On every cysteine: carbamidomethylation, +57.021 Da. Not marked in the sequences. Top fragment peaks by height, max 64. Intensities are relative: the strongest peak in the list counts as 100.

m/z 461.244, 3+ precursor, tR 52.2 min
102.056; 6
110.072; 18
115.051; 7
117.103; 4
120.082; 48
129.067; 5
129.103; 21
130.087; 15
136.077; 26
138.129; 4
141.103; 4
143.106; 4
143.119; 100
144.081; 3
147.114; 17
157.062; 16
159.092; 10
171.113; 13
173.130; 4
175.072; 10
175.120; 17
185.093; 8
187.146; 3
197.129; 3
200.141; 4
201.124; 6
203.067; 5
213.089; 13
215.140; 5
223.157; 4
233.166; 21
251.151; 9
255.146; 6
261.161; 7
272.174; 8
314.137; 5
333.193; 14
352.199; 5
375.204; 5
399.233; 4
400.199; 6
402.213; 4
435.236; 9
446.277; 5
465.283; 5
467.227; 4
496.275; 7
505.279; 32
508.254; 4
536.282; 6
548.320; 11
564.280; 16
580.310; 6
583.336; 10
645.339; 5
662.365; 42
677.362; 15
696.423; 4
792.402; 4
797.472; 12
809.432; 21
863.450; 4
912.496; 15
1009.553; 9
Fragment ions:
m/z 147.114: y1 +K
m/z 333.193: y2 +W
m/z 446.277: y3 +I
m/z 583.336: y4 +H
m/z 696.423: y5 +L
m/z 797.472: y6 +T
m/z 399.233: y6++
m/z 912.496: y7 +D
m/z 1009.553: y8 +P
m/z 505.279: y8++
m/z 171.113: b2 +GI
m/z 129.103: y1-H2O
m/z 130.087: y1-NH3
m/z 496.275: y8-H2O++
m/z 143.119: a2
m/z 314.137: internal PDT
m/z 352.199: internal TLH
m/z 465.283: internal TLHI
m/z 467.227: internal DTLH
m/z 564.280: internal PDTLH
m/z 677.362: internal PDTLHI
m/z 110.072: imm(H)
m/z 159.092: imm(W)
Sequences that fit:
- GISDPDTLHIWK (confidence 99%)
Modified residues: none; Theoretical neutral mass: 1380.7038 Da; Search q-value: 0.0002; Measured neutral mass: 1380.710 Da
Probable second peptide in the scan: IFNLYPR [z=2] - y1 175.120, b2 261.161, y2 272.174, b3 375.204, y3 435.236, y4 548.320, y5 662.365, y6 809.432

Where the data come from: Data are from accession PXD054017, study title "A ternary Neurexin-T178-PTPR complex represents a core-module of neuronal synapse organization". Species in the dataset: Mus musculus and Rattus norvegicus. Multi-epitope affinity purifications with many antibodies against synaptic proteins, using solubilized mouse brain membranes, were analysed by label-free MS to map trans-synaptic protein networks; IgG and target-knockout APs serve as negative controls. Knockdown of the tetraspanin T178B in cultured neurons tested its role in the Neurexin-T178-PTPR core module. The protease used was trypsin. Fragmentation | HCD.